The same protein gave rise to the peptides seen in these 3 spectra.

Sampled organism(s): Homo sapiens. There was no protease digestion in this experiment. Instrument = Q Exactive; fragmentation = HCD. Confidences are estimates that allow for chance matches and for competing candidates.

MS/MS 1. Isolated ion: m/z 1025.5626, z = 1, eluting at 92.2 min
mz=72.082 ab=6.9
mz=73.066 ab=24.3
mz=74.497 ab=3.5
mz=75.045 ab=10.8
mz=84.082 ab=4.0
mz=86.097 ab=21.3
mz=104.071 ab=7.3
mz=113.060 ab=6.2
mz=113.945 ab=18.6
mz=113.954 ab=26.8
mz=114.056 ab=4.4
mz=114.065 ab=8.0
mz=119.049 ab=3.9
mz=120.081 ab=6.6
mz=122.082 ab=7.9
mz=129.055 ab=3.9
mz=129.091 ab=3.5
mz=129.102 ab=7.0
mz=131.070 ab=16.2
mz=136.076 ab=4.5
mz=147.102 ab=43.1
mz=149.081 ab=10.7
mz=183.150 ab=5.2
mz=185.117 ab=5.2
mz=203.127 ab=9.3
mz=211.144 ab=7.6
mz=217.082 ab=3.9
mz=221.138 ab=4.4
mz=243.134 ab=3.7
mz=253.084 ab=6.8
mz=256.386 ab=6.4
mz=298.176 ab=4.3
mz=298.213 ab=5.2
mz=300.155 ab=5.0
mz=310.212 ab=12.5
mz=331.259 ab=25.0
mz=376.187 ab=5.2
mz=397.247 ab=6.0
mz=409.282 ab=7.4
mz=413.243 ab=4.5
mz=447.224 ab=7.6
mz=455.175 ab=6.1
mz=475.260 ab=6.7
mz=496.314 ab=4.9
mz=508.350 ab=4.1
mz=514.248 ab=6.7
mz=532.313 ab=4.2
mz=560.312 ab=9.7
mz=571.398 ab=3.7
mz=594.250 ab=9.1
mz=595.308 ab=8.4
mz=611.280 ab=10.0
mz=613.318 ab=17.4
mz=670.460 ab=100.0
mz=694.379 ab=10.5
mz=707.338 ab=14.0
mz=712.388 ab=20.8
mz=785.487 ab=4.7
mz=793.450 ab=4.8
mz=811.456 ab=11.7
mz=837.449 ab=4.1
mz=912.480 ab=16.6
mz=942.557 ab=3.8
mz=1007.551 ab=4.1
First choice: (pyro)-QEDVRLIGL (0.99)
Fragment ions: 670.460 is y6; 86.097 is immonium L/I; 707.338 is b6-NH3; 611.280 is b5; 594.250 is b5-NH3; 72.082 is immonium V; 455.175 is b4; 785.487 is y7; 837.449 is b7; 1007.551 is precursor-H2O; 571.398 is y5

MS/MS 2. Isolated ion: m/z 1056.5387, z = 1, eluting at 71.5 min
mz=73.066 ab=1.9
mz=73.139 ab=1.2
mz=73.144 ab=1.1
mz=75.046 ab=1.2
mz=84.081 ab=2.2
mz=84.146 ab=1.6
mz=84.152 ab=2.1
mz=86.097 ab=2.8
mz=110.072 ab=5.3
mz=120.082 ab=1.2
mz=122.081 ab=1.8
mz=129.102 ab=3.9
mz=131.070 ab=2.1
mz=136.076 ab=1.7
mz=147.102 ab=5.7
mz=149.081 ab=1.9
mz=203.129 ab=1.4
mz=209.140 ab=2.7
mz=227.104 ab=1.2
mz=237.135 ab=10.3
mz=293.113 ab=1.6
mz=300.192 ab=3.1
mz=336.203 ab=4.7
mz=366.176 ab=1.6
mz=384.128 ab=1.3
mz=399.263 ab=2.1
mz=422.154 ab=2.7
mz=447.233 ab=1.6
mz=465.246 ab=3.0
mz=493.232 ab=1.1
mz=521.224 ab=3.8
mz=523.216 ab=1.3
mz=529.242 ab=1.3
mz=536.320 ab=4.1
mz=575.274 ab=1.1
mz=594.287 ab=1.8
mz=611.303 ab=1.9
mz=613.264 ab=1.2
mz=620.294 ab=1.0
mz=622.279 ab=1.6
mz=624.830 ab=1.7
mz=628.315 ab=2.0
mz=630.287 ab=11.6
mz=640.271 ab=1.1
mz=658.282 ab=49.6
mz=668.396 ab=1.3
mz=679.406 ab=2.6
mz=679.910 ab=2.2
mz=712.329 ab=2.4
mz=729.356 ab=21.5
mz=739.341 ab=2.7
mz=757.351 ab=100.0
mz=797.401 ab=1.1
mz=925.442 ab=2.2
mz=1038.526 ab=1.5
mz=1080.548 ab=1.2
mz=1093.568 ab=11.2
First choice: YEEVHVPAL (0.99)
Fragment ions: 757.351 is b6; 658.282 is b5; 729.356 is a6; 630.287 is a5; 237.135 is internal VH; 110.072 is immonium H; 336.203 is internal VHV; 536.320 is y5; 521.224 is b4; 300.192 is y3; 465.246 is internal EVHV; 86.097 is immonium L/I; 209.140 is internal VH-CO; 739.341 is b6-H2O; 422.154 is b3; 925.442 is b8; 399.263 is y4; 136.076 is immonium Y; 293.113 is b2; 366.176 is internal EVH; 1038.526 is precursor-H2O; 640.271 is b5-H2O; 493.232 is a4

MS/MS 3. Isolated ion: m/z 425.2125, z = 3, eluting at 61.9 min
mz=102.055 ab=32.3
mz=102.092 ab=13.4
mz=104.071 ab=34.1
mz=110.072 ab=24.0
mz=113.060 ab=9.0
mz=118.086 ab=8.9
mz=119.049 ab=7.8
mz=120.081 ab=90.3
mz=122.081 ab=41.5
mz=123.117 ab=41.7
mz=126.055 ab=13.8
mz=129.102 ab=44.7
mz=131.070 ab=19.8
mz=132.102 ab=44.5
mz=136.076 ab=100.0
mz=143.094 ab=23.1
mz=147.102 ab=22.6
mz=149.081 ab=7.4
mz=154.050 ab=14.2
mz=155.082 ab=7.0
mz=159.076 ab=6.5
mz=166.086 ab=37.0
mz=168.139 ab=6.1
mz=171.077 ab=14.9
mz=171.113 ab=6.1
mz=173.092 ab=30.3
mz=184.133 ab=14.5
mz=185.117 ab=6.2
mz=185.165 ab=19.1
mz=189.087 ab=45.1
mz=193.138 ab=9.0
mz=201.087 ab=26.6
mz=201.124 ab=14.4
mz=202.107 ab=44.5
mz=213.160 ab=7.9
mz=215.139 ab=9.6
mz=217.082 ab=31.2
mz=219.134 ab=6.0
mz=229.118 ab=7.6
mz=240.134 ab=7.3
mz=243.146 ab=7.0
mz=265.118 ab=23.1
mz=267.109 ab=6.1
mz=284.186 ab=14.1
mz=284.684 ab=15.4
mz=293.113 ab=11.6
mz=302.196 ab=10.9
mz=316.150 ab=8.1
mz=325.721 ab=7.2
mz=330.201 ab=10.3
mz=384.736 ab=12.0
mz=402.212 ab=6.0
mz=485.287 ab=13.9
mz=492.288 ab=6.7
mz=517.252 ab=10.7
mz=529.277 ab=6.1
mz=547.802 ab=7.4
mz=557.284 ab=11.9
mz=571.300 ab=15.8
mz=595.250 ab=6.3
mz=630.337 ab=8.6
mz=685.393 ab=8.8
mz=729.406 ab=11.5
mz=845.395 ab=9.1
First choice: SEVILHHEYF (0.99)
Fragment ions: 136.076 is immonium Y; 120.081 is immonium F; 189.087 is a2; 166.086 is y1; 102.055 is immonium E; 217.082 is b2; 110.072 is immonium H; 517.252 is internal LHHE; 845.395 is y6; 316.150 is b3; 595.250 is y4; 529.277 is y8^2

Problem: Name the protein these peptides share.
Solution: U5 small nuclear ribonucleoprotein 200 kDa helicase (SNRNP200, O75643).